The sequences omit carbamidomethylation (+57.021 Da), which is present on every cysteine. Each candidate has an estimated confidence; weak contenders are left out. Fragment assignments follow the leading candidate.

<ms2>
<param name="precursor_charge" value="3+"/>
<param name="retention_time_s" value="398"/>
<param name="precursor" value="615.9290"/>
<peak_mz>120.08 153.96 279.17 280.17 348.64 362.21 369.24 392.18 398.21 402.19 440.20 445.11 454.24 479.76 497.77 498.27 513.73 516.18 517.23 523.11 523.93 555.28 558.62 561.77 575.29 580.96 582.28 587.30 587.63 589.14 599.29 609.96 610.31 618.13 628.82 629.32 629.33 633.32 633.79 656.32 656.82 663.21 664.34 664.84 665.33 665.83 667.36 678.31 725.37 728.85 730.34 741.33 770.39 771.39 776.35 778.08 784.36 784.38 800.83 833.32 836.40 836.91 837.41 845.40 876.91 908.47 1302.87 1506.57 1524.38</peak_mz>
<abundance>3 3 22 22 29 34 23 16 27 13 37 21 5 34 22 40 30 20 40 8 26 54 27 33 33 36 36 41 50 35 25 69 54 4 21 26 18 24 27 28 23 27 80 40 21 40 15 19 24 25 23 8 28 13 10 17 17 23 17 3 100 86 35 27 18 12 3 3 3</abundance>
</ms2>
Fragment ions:
836.40 → y15 2+ or b16 2+
664.34 → y12 2+
609.96 → precursor-H2O 3+
555.28 → y10 2+
587.30 → y16 3+
498.27 → y4
665.83 → b13-H2O 2+
770.39 → y7
599.29 → y5
728.85 → y13 2+
730.34 → b14-H2O 2+
369.24 → y3
497.77 → y9 2+
628.82 → y11 2+
771.39 → y7 isotope
454.24 → y8 2+
120.08 → imm F
Peptide candidates:
- SSSQEAFDSHGNTEHGR, 99%
Molecular formula: C73H108N26O31
Calculated mass: 1844.7674 Da
Explained intensity: 33%
Bonds covered: 11 of 16
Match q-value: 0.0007
Protein: Vacuolar zinc transporter ZRC1 (ZRC1, P20107)
Taxon: Saccharomyces cerevisiae
Precursor neutral mass: 1844.765 Da

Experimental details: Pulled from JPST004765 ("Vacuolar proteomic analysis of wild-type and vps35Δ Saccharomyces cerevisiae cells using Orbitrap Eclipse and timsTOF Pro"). This one is from Saccharomyces cerevisiae. Sample details: strain: BY4741; material: isolated vacuoles; genotype: wild type; time: stationary phase. The digest was prepared with trypsin. Low-resolution MS/MS; allow 0.5 m/z on fragment masses.